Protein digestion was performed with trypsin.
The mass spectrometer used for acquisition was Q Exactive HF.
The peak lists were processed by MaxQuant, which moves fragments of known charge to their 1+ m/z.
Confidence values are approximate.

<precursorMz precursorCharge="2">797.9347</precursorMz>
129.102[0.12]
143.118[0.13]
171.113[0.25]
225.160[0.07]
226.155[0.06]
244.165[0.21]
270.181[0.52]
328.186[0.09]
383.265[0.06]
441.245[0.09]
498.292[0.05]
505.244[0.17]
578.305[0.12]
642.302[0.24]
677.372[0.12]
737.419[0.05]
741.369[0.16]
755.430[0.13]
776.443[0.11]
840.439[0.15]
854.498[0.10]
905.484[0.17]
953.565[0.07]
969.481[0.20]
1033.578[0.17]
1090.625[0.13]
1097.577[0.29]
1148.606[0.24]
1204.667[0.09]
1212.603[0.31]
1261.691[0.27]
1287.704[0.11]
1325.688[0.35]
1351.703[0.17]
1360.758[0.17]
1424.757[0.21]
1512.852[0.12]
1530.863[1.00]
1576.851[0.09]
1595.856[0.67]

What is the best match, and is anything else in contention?
GIVLDKEVVHGGM(+15.99)PK
Probability: 99%
Also possible: -

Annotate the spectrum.
b3 = 270.181; y12 = 1325.688; y11 = 1212.603; y10 = 1097.577; y12-CH4SO = 1261.691; b2 = 171.113; y11-CH4SO = 1148.606; y6 = 642.302; y2 = 244.165; y13 = 1424.757; y9 = 969.481; y5 = 505.244; y9-CH4SO = 905.484; y10-CH4SO = 1033.578; y13-CH4SO = 1360.758; b13 = 1351.703; y7 = 741.369; y8 = 840.439; b10 = 1090.625; a2 = 143.118; b7 = 755.430; y7-CH4SO = 677.372; y6-CH4SO = 578.305; y1-H2O = 129.102; y8-CH4SO = 776.443; b13-CH4SO = 1287.704; b8 = 854.498; y5-CH4SO = 441.245; b12 = 1204.667; internal VLD = 328.186; b9 = 953.565; y2-H2O = 226.155; b4 = 383.265; b7-H2O = 737.419; b5 = 498.292

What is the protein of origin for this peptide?
Archaeal thermosome (thsA, A0A060HVX6), residues 222 to 236.

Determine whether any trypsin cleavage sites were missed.
The count is 1, after K6.

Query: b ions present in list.
b2, b3, b4, b5, b7, b8, b9, b10, b12 and b13.

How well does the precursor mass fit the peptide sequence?
That is an error of 0.0 ppm, since the calculated m/z is 797.9347.